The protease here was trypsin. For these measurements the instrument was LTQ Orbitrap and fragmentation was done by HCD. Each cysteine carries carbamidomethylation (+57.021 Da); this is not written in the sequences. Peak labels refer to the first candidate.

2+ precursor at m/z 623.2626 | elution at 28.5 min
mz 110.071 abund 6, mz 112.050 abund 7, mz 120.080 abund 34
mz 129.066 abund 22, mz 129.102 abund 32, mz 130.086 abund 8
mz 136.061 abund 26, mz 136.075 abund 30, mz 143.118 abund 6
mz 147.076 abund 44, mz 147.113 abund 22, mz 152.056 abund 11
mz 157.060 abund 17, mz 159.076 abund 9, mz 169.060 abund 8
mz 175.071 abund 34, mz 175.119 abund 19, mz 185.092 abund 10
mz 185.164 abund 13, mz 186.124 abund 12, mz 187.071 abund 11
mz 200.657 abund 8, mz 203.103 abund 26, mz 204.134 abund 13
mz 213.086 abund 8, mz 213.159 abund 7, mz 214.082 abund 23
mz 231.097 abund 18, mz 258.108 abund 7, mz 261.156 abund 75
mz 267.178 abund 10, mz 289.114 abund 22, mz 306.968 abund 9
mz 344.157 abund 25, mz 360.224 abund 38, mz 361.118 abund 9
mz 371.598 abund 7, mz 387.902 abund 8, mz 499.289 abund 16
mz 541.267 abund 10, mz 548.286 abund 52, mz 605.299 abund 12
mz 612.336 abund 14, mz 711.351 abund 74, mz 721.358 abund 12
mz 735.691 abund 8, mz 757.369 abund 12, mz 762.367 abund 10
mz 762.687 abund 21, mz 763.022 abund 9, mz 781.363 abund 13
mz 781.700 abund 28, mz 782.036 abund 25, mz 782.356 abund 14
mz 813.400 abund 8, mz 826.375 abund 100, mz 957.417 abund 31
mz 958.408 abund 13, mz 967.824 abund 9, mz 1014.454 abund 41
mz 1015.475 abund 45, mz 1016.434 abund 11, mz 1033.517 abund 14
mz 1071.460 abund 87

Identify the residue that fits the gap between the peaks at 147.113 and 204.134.
A difference of 57.021 is observed; it matches glycine (G), residue mass 57.021.

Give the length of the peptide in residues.
A total of 13 residues.

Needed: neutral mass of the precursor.
1244.511 Da; that is (m/z − 1.00728) times 2.

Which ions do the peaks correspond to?
* 147.113 = y1 +K
* 204.134 = y2 +G
* 261.156 = y3 +G
* 360.224 = y4 +V
* 548.286 = y6 +GM
* 711.351 = y7 +Y
* 826.375 = y8 +D
* 957.417 = y9 +M
* 1071.460 = y11 +GG
* 175.071 = b2 +SS
* 289.114 = b4 +GG
* 129.102 = y1-H2O
* 130.086 = y1-NH3
* 186.124 = y2-H2O
* 157.060 = b2-H2O
* 214.082 = b3-H2O
* 147.076 = a2
* 361.118 = int GGMD
* 136.075 = imm Y

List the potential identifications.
{"SSGGMDYGMVGGK": "very strong"}

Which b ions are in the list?
b2 and b4.

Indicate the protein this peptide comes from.
Trinucleotide repeat-containing gene 6B protein (TNRC6B, Q9UPQ9), residues 1376 to 1388.

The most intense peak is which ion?
m/z 826.375 = y8; the last 8 residues (DYGMVGGK), charge 1+.